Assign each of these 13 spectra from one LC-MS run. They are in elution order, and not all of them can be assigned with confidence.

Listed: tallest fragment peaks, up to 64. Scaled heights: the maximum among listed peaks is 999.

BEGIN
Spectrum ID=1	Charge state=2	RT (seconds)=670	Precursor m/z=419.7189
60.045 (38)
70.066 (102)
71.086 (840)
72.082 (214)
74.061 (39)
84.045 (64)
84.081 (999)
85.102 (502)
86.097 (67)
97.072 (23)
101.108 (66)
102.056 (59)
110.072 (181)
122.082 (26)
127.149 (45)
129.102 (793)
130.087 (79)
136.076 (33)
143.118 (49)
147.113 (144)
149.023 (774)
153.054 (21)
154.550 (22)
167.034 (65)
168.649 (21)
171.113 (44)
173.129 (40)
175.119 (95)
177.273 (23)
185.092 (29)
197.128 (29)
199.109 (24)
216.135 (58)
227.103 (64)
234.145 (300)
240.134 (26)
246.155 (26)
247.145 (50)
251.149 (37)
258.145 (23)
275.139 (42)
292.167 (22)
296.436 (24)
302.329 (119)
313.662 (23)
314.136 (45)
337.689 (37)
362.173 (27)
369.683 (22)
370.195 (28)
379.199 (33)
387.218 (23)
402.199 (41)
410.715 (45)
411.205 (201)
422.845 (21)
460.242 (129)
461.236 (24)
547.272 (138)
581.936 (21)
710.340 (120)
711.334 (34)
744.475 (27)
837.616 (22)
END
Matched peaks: {"y1 +K": 147.113, "y2 +S": 234.145, "y4 +PE": 460.242, "y5 +S": 547.272, "y6 +Y": 710.340, "b2 +KY": 292.167, "b3 +S": 379.199, "y1-H2O": 129.102, "y1-NH3": 130.087, "y2-H2O": 216.135, "b2-NH3": 275.139, "b3-NH3": 362.173, "a1": 101.108, "p-H2O++": 410.715, "p-NH3++": 411.205, "SPE internal": 314.136, "S immonium": 60.045, "P immonium": 70.066, "E-H2O immonium": 84.045, "K-NH3 immonium": 84.081, "E immonium": 102.056, "Y immonium": 136.076}
Top candidate: KYSPESK
ID confidence: near certain, 99%
Chemical formula: C37H59N9O13 | Calculated mass: 837.4232 Da | Explained intensity: 48% | Cleavages seen: 5 of 6 | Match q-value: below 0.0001 | Protein's organism: Giardia duodenalis

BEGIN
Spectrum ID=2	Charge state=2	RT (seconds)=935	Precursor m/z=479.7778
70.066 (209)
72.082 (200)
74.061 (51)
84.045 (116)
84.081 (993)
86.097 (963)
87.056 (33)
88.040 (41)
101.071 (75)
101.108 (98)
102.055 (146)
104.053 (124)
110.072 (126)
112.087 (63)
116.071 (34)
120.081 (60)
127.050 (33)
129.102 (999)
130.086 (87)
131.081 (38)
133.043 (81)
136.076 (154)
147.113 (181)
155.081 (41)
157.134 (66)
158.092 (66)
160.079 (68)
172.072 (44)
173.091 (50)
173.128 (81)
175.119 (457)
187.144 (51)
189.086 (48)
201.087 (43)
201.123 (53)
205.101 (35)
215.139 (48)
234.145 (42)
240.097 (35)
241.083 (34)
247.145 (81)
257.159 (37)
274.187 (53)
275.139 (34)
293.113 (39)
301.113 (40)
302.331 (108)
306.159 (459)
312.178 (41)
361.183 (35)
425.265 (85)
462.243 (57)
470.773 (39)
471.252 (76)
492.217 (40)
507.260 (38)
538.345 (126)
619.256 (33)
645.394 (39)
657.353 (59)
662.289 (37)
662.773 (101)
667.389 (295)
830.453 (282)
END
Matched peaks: {"y1 +R": 175.119, "y2 +H": 312.178, "y3 +I": 425.265, "y4 +I": 538.345, "y5 +E": 667.389, "y6 +Y": 830.453, "y1-NH3": 158.092, "b2-NH3": 275.139, "a1": 101.108, "p-H2O++": 470.773, "E-H2O immonium": 84.045, "K-NH3 immonium": 84.081, "L/I immonium": 86.097, "E immonium": 102.055, "H immonium": 110.072, "R-NH3 immonium": 112.087, "Y immonium": 136.076}
Top candidate: KYEIIHR
ID confidence: near certain, 99%
Chemical formula: C44H71N13O11 | Calculated mass: 957.5396 Da | Explained intensity: 49% | Cleavages seen: 6 of 6 | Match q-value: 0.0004 | Protein's organism: Giardia duodenalis

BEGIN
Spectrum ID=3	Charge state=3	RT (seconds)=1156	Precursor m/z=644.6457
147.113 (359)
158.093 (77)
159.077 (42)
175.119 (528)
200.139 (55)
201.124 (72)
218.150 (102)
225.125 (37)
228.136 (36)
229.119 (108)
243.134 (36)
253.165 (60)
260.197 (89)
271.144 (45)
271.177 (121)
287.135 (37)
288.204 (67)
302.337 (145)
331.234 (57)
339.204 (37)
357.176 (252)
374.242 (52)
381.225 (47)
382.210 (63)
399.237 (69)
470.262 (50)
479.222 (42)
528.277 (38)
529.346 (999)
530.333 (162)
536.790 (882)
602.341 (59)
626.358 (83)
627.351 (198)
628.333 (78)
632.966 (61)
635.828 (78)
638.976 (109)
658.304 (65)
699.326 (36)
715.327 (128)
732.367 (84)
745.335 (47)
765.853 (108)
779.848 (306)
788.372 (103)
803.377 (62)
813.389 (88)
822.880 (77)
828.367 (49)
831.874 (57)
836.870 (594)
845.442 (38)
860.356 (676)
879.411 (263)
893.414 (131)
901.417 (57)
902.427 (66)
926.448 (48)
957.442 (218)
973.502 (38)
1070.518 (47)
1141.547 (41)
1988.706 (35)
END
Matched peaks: {"y1 +K": 147.113, "y2 +L": 260.197, "y3 +N": 374.242, "y9++": 536.790, "y14++": 831.874, "b6": 745.335, "b7 +D": 860.356, "b11++": 658.304, "b12++ +N": 715.327, "b13++ +E": 779.848, "b14++ +N": 836.870, "b15++ +L": 893.414, "y9-NH3++": 528.277, "y15-NH3++": 901.417, "b2-NH3": 253.165, "b14-NH3++": 828.367, "p-NH3+++": 638.976, "NL-CO internal": 200.139, "DL-CO internal": 201.124, "NL internal": 228.136, "DL internal": 229.119, "ENL internal": 357.176}
Top candidate: LRGEC(+57.02)EDLRGENENLK
ID confidence: near certain, 98%
Chemical formula: C77H130N26O30S | Calculated mass: 1930.9167 Da | Explained intensity: 47% | Cleavages seen: 8 of 15 | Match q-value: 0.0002 | Protein's organism: Giardia duodenalis

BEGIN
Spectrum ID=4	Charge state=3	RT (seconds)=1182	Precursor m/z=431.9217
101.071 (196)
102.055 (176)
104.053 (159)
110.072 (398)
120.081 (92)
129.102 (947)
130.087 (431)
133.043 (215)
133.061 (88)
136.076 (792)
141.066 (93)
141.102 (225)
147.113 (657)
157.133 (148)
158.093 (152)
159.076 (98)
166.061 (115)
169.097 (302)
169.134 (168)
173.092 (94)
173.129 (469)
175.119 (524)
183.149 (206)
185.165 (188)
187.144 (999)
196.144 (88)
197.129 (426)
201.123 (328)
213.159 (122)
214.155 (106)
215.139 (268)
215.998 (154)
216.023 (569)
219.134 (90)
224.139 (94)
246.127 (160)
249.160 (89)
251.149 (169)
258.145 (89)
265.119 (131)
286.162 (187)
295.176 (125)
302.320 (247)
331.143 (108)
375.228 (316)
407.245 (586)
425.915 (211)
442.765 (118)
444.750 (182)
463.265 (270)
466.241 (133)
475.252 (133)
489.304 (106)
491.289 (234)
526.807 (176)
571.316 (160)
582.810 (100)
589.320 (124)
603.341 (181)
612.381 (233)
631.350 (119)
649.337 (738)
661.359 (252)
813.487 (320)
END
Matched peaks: {"y1 +K": 147.113, "y4 +EQA": 475.252, "y5 +K": 603.341, "y7 +PL": 813.487, "y7++": 407.245, "y8++ +A": 442.765, "y9++ +P": 491.289, "y10++ +A": 526.807, "y1-H2O": 129.102, "y1-NH3": 130.087, "y2-NH3": 201.123, "b2-H2O": 224.139, "b3-H2O": 295.176, "b5-H2O": 463.265, "a1": 101.071, "a2": 214.155, "p-H2O+++": 425.915, "E immonium": 102.055}
Top candidate: QLAPAPLKEQAK
ID confidence: near certain, 99%
Chemical formula: C58H100N16O17 | Calculated mass: 1292.7452 Da | Explained intensity: 33% | Cleavages seen: 7 of 11 | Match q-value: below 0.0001 | Protein's organism: Giardia duodenalis

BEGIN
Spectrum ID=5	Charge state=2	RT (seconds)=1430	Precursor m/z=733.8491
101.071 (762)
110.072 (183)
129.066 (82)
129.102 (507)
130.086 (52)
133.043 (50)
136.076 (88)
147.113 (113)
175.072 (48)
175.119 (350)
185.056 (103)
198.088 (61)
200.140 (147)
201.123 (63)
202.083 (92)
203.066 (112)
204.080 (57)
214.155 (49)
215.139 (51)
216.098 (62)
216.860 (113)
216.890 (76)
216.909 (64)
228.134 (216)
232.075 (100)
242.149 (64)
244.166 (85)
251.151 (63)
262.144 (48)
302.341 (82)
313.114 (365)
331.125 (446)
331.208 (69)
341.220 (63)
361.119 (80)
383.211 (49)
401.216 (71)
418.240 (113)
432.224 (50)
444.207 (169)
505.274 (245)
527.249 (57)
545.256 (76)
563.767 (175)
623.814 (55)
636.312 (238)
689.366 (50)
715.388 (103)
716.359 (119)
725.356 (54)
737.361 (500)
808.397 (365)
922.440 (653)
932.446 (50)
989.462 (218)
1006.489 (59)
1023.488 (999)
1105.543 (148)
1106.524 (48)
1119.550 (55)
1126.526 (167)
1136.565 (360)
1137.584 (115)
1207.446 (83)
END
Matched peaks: {"y1 +R": 175.119, "y3 +GV": 331.208, "y4 +S": 418.240, "y5 +S": 505.274, "y6 +M": 636.312, "y7 +T": 737.361, "y8 +A": 808.397, "y9 +N": 922.440, "y10 +T": 1023.488, "y11 +L": 1136.565, "b2 +DS": 203.066, "b3 +Q": 331.125, "b4 +L": 444.207, "b5 +T": 545.256, "y4-NH3": 401.216, "y11-NH3": 1119.550, "y12-H2O++": 623.814, "b2-H2O": 185.056, "b3-H2O": 313.114, "b5-H2O": 527.249, "a2": 175.072, "SQ-H2O internal": 198.088, "QL-CO internal": 214.155, "LT internal": 215.139, "SQ internal": 216.098, "QL internal": 242.149, "Q immonium": 101.071}
Top candidate: DSQLTNATMSSGVR
ID confidence: near certain, 99%
Chemical formula: C57H99N19O24S | Calculated mass: 1465.6831 Da | Explained intensity: 62% | Cleavages seen: 11 of 13 | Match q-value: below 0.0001
Probable co-eluting peptide: NIIHGSANLDDAAR [z=2] - b2 228.134, b3 341.220, y9 932.446, y10 989.462, y11 1126.526

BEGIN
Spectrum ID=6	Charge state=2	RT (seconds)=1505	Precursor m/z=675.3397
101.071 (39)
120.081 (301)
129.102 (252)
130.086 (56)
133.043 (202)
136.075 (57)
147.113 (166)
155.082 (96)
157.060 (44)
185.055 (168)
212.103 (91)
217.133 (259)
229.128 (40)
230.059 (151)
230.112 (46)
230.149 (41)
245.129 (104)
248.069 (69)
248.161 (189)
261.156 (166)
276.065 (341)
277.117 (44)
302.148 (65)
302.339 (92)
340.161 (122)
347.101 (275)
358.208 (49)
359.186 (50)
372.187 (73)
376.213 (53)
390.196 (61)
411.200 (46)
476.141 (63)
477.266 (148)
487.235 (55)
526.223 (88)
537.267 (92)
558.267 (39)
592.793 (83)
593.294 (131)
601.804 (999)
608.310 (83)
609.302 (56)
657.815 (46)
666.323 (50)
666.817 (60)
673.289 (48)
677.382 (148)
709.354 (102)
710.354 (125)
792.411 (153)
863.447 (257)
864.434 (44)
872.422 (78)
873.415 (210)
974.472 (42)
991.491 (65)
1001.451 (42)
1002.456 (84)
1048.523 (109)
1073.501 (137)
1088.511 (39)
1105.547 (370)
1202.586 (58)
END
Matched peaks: {"y1 +K": 147.113, "y2 +T": 248.161, "y3 +Q": 376.213, "y4 +T": 477.266, "y6 +SL": 677.382, "y7 +D": 792.411, "y8 +A": 863.447, "y9 +Q": 991.491, "y10 +G": 1048.523, "y11 +G": 1105.547, "y12 +P": 1202.586, "y12++": 601.804, "b2 +FP": 245.129, "b3 +G": 302.148, "b5 +GQ": 487.235, "b6 +A": 558.267, "b7 +D": 673.289, "b9 +SL": 873.415, "b10 +T": 974.472, "y1-H2O": 129.102, "y1-NH3": 130.086, "y2-H2O": 230.149, "y3-H2O": 358.208, "y3-NH3": 359.186, "y11-NH3": 1088.511, "y12-H2O++": 592.793, "y12-NH3++": 593.294, "a2": 217.133, "p-H2O++": 666.323, "p-NH3++": 666.817, "PG internal": 155.082, "PGG internal": 212.103, "TQ internal": 230.112, "PGGQ internal": 340.161, "PGGQA internal": 411.200, "PGGQAD internal": 526.223, "Q immonium": 101.071, "F immonium": 120.081}
Top candidate: FPGGQADSLTQTK
ID confidence: near certain, 99%
Chemical formula: C58H92N16O21 | Calculated mass: 1348.6623 Da | Explained intensity: 65% | Cleavages seen: 11 of 12 | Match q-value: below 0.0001

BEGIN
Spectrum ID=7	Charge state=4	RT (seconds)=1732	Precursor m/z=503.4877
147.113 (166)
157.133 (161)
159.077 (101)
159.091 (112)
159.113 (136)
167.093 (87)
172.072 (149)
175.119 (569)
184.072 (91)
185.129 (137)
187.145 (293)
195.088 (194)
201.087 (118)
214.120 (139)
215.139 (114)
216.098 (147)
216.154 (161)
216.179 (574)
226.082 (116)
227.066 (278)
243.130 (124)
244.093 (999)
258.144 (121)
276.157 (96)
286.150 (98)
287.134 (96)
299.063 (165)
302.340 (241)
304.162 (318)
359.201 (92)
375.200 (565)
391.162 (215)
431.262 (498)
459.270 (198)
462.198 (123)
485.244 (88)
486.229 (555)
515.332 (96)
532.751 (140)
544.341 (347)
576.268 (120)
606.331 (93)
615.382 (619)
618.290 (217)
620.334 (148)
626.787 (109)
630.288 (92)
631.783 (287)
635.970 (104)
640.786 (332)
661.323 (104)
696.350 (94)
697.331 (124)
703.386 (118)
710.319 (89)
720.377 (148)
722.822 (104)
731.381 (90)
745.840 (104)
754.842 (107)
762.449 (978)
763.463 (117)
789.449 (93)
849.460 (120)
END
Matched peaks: {"y1 +R": 175.119, "y2 +E": 304.162, "y3 +A": 375.200, "y5 +DQ": 618.290, "y12++": 722.822, "b2 +SA": 159.077, "b3 +G": 216.098, "b10++": 532.751, "b11++ +S": 576.268, "b12++ +E": 640.786, "b13++ +L": 697.331, "b14++ +D": 754.842, "y2-H2O": 286.150, "y2-NH3": 287.134, "y4-H2O": 485.244, "y4-NH3": 486.229, "y4-H2O++": 243.130, "b12-H2O++": 631.783, "b14-H2O++": 745.840}
Top candidate: SAGHTISC(+57.02)IHSELDQAER
ID confidence: toss-up, 50%
Other possibilities: SAGHTLSC(+57.02)IHSELDQAER, toss-up, 50%
These differ only by I and L, which have the same mass.
Probable co-eluting peptide: DQFAIGQVK [z=2] - y1 147.113, b2 244.093, b3 391.162, y4 431.262, b4 462.198, y6 615.382, y7 762.449

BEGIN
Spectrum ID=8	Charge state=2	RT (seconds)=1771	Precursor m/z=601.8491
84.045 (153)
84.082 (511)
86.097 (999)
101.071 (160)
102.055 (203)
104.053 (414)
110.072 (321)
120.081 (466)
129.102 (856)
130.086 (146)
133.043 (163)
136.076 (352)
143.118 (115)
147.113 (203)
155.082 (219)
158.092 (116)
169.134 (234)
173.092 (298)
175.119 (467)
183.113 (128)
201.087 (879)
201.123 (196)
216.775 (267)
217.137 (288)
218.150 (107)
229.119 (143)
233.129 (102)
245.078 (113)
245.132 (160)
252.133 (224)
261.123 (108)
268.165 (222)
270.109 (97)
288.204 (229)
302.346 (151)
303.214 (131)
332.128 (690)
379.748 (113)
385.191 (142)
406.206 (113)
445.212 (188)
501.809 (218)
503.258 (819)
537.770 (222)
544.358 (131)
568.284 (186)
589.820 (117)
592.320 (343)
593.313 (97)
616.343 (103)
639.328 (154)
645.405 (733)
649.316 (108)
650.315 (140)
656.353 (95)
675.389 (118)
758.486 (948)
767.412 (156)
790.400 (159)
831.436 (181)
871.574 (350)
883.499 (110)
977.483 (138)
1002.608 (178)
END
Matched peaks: {"y1 +R": 175.119, "y2 +K": 303.214, "y4 +QL": 544.358, "y5 +T": 645.405, "y6 +I": 758.486, "y6++": 379.748, "y7 +I": 871.574, "y8 +M": 1002.608, "y8++": 501.809, "b2 +AE": 201.087, "b3 +M": 332.128, "b4 +I": 445.212, "y1-NH3": 158.092, "a2": 173.092, "MI-CO internal": 217.137, "MI internal": 245.132, "E-H2O immonium": 84.045, "K-NH3 immonium": 84.082, "L/I immonium": 86.097, "Q immonium": 101.071, "E immonium": 102.055, "M immonium": 104.053}
Top candidate: AEMIITQLKR
ID confidence: near certain, 99%
Chemical formula: C52H95N15O15S | Calculated mass: 1201.6853 Da | Explained intensity: 49% | Cleavages seen: 7 of 9 | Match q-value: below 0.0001 | Protein's organism: Giardia duodenalis
Probable co-eluting peptide: SKNDMVNEPGLLPSSGR [z=3] - y4 406.206, y5 503.258, y6 616.343, y9 883.499

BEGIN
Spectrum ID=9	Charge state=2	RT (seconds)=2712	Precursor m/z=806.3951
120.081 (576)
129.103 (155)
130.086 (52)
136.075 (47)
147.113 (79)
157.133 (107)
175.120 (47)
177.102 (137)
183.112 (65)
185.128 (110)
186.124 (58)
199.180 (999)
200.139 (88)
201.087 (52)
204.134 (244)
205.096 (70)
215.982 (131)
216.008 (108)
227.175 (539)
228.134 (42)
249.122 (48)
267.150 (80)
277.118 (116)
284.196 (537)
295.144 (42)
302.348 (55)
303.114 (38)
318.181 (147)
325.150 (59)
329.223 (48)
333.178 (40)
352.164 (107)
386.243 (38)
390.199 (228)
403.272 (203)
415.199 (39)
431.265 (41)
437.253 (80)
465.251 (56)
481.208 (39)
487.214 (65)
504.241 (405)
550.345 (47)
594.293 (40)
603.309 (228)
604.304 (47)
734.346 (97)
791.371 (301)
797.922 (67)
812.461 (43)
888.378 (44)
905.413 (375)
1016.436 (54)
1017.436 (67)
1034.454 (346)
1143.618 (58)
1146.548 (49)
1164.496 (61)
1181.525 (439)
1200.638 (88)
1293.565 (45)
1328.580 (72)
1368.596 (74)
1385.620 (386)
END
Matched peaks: {"y1 +K": 147.113, "y2 +G": 204.134, "y3 +E": 333.178, "y4 +G": 390.199, "y5 +N": 504.241, "y6 +V": 603.309, "y7 +M": 734.346, "y8 +G": 791.371, "y9 +N": 905.413, "y10 +E": 1034.454, "y11 +F": 1181.525, "y13 +GF": 1385.620, "b2 +IL": 227.175, "b3 +G": 284.196, "b4 +F": 431.265, "y1-H2O": 129.103, "y1-NH3": 130.086, "y2-H2O": 186.124, "y5-NH3": 487.214, "y10-NH3": 1017.436, "y11-NH3": 1164.496, "y13-NH3": 1368.596, "a2": 199.180, "a4": 403.272, "GF-CO internal": 177.102, "GF internal": 205.096, "FE-CO internal": 249.122, "FF-CO internal": 267.150, "FE internal": 277.118, "FF internal": 295.144, "NGM internal": 303.114, "LGF internal": 318.181, "GFF internal": 352.164, "LGFF internal": 465.251, "GFFE internal": 481.208, "F immonium": 120.081}
Top candidate: ILGFFENGMVNGEGK
ID confidence: near certain, 99%
Chemical formula: C72H110N18O22S | Calculated mass: 1610.7763 Da | Explained intensity: 81% | Cleavages seen: 13 of 14 | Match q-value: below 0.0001

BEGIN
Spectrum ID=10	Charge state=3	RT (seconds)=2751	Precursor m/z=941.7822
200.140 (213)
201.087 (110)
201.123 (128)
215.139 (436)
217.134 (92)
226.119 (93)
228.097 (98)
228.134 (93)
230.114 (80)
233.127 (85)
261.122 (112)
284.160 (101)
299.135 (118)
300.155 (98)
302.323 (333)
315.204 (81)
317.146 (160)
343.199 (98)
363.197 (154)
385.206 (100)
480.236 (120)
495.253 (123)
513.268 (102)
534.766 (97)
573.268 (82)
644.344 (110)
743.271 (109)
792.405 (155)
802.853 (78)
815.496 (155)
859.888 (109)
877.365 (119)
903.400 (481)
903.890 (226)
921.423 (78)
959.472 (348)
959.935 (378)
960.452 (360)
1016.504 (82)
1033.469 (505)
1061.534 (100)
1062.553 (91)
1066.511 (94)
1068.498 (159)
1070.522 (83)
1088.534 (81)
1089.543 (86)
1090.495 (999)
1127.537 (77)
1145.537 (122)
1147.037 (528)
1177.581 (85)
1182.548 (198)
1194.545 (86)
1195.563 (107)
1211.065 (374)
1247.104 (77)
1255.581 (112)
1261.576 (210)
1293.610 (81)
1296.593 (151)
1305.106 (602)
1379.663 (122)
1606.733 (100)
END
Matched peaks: {"y3 +TSR": 363.197, "y8": 959.472, "y8++": 480.236, "y10 +AD": 1145.537, "y10++": 573.268, "y14++": 802.853, "y15++ +N": 859.888, "y16++ +S": 903.400, "y17++ +L": 959.935, "y18++ +F": 1033.469, "y19++ +N": 1090.495, "y20++ +I": 1147.037, "y21++ +A": 1182.548, "y22++ +G": 1211.065, "y23++ +T": 1261.576, "y24++ +S": 1305.106, "b2 +TL": 215.139, "y24-NH3++": 1296.593, "b3-H2O": 284.160, "b4-H2O": 385.206, "b6-H2O": 513.268, "IN-CO internal": 200.140, "LS internal": 201.123, "IN internal": 228.134, "TGA internal": 230.114, "STGA internal": 317.146, "TGAI internal": 343.199}
Top candidate: TLSTGAINFLSNVNMDADNPNRDTSR
ID confidence: near certain, 99%
Chemical formula: C115H187N37O44S | Calculated mass: 2822.3253 Da | Explained intensity: 61% | Cleavages seen: 14 of 25 | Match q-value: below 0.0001

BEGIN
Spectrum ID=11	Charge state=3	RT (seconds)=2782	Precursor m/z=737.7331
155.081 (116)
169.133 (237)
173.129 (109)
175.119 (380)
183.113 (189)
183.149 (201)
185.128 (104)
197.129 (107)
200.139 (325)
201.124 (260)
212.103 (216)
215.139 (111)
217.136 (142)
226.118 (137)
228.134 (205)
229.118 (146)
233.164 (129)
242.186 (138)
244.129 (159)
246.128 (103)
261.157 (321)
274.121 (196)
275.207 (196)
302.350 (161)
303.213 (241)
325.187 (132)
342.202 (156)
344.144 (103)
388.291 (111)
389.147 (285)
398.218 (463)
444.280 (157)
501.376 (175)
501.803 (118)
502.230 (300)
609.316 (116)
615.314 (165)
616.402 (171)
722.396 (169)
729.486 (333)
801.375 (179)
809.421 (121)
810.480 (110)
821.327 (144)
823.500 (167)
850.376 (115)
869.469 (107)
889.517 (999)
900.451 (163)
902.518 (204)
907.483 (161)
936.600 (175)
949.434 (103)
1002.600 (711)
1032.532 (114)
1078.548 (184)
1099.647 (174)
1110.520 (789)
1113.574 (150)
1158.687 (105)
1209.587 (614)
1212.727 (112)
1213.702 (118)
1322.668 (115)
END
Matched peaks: {"y2 +KK": 275.207, "y3 +L": 388.291, "y4 +I": 501.376, "y5 +D": 616.402, "y6 +L": 729.486, "y7 +C(+57.02)": 889.517, "y8 +I": 1002.600, "y8++": 501.803, "y10 +GV": 1158.687, "y16++": 907.483, "b2 +IF": 261.157, "b3 +H": 398.218, "b5 +PN": 609.316, "b6 +I": 722.396, "b10": 1110.520, "b11 +V": 1209.587, "b12 +I": 1322.668, "a2": 233.164, "IS-CO internal": 173.129, "IS-H2O internal": 183.113, "NI-CO internal": 200.139, "IS internal": 201.124, "PN internal": 212.103, "NI internal": 228.134, "LD internal": 229.118, "LK internal": 242.186, "IC(+57.02)-CO internal": 246.128, "IC(+57.02) internal": 274.121, "PNI internal": 325.187, "LDI internal": 342.202, "C(+57.02)LD internal": 389.147, "IC(+57.02)LD internal": 502.230}
Top candidate: IFHPNISEDGVIC(+57.02)LDILKK
ID confidence: near certain, 99%
Chemical formula: C100H163N25O29S | Calculated mass: 2210.1769 Da | Explained intensity: 63% | Cleavages seen: 13 of 18 | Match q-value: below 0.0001 | Protein's organism: Giardia duodenalis

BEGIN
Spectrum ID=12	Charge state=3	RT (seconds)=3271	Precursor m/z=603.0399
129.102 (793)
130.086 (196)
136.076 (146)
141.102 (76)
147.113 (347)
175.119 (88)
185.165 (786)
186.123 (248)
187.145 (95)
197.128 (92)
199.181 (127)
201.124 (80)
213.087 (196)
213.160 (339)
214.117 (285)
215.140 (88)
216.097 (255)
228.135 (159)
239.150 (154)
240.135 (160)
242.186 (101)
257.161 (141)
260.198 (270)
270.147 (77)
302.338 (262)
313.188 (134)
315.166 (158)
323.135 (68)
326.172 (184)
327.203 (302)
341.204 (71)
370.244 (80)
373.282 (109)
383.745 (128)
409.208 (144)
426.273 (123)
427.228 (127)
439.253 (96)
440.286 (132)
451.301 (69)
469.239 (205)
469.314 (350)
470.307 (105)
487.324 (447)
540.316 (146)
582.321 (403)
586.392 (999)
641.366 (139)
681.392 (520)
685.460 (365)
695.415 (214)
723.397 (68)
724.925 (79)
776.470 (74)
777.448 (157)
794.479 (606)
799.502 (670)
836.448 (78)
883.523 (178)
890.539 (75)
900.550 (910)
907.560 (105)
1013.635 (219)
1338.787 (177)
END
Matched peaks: {"y1 +K": 147.113, "y2 +I": 260.198, "y3 +L": 373.282, "y3++": 187.145, "y4 +N": 487.324, "y5 +V": 586.392, "y6 +V": 685.460, "y7 +N": 799.502, "y8 +T": 900.550, "y9 +L": 1013.635, "y12 +PDI": 1338.787, "b2 +VL": 213.160, "b4 +KQ": 469.314, "b6 +PD": 681.392, "b7 +I": 794.479, "b8 +L": 907.560, "y1-H2O": 129.102, "y1-NH3": 130.086, "y2-H2O": 242.186, "y8-NH3": 883.523, "y13-H2O++": 724.925, "b4-H2O": 451.301, "b7-H2O": 776.470, "b7-NH3": 777.448, "b8-NH3": 890.539, "a2": 185.165, "NV-CO internal": 186.123, "LT-H2O internal": 197.128, "PD internal": 213.087, "NV internal": 214.117, "LT internal": 215.140, "TN internal": 216.097, "NL internal": 228.135, "KQ internal": 257.161, "NVV internal": 313.188, "TNV internal": 315.166, "PDI internal": 326.172, "VNL internal": 327.203, "LKQ internal": 370.244, "VVNL internal": 426.273, "NVVN internal": 427.228, "PDIL internal": 439.253, "VNLI internal": 440.286, "KQPD internal": 469.239}
Top candidate: VLKQPDILTNVVNLIK
ID confidence: near certain, 99%
Chemical formula: C83H147N21O23 | Calculated mass: 1806.0979 Da | Explained intensity: 81% | Cleavages seen: 12 of 15 | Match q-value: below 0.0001

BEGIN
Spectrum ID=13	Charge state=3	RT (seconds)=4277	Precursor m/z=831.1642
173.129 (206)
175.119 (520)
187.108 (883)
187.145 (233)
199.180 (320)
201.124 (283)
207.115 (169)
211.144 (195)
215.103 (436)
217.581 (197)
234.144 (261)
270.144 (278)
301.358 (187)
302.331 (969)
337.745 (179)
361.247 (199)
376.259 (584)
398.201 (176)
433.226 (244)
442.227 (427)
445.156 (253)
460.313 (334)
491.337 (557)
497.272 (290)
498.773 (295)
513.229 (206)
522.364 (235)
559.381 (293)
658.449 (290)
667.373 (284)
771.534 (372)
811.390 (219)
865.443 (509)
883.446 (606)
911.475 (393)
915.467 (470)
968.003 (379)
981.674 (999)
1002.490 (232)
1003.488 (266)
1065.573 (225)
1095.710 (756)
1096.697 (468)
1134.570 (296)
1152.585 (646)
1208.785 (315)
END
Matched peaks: {"y2 +SK": 234.144, "y4 +IL": 460.313, "y5 +V": 559.381, "y6 +V": 658.449, "y7 +L": 771.534, "y9 +PL": 981.674, "y9++": 491.337, "y10 +N": 1095.710, "y11 +L": 1208.785, "b4": 398.201, "b5 +V": 497.272, "b7 +GI": 667.373, "b9 +ES": 883.446, "b9-H2O": 865.443, "b11-H2O": 1065.573, "b12-H2O": 1152.585, "SL-CO internal": 173.129, "SL internal": 201.124, "PL internal": 211.144, "PLLVV internal": 522.364}
Top candidate: VPSNVGIESLSSILNPLLVVILSK
ID confidence: near certain, 99%
Chemical formula: C114H199N27O34 | Calculated mass: 2490.4673 Da | Explained intensity: 46% | Cleavages seen: 12 of 23 | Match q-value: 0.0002

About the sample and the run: Species: Giardia duodenalis assemblage B. Digestion protease: trypsin. Acquisition details: instrument Q Exactive HF, fragmentation HCD.